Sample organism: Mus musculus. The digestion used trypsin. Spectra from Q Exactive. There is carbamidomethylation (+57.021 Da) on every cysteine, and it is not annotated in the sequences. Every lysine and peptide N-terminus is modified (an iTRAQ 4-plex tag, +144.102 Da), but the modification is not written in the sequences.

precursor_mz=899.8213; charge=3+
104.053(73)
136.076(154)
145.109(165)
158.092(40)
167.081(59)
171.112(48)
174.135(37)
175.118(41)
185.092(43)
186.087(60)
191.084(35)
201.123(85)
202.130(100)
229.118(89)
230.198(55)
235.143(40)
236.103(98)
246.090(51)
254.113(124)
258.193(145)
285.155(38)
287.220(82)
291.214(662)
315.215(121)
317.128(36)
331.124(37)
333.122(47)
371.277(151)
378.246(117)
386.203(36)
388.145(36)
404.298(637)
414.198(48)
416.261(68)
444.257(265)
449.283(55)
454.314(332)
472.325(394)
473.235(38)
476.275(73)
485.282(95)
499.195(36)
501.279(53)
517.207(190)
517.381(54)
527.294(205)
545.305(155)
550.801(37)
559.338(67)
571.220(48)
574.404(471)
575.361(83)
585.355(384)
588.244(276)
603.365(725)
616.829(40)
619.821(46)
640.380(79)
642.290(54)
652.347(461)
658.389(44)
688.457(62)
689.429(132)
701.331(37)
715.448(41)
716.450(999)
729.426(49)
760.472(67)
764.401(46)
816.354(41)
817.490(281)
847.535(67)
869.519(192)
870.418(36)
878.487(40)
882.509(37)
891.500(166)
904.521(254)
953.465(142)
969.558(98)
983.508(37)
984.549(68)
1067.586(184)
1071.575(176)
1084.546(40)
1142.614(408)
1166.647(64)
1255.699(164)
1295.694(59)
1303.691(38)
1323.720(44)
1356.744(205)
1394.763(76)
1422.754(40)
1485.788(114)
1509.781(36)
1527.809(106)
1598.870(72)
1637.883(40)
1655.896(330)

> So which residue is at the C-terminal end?
The residue is lysine (K).

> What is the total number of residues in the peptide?
Residue count: 23.

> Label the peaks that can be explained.
291.214 y1; 404.298 y2; 517.381 y3; 574.404 y4; 689.429 y5; 760.472 y6; 817.490 y7; 904.521 y8; 1067.586 y9; 1166.647 y10; 1295.694 y11; 1394.763 y12; 258.193 b1; 371.277 b2; 472.325 b3; 603.365 b4; 716.450 b5; 1303.691 b11; 454.314 b3-H2O; 585.355 b4-H2O; 969.558 b8-H2O; 230.198 a1; 688.457 a5; 158.092 internal NA-CO; 167.081 internal PS-H2O; 171.112 internal AV; 185.092 internal PS; 186.087 internal NA; 201.123 internal VE-CO; 229.118 internal VE; 246.090 internal MN; 285.155 internal NAV; 317.128 internal MNA; 331.124 internal SGAN(+0.98); 333.122 internal SMN; 414.198 internal NAVE; 517.207 internal PSSMN; 588.244 internal PSSMNA; 104.053 imm M; 136.076 imm Y; 145.109 intact tag

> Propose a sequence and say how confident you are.
IITMLPSSMNAVEVYSGAN(+0.98)GILK (prob. 99%)

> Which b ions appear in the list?
b1, b2, b3, b4, b5 and b11.

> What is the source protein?
3-hydroxyisobutyrate dehydrogenase, mitochondrial (Hibadh, Q99L13), residues 98 to 120.

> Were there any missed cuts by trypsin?
Zero.

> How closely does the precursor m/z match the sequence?
From the calculated m/z, 899.8197, an error of +1.8 ppm follows.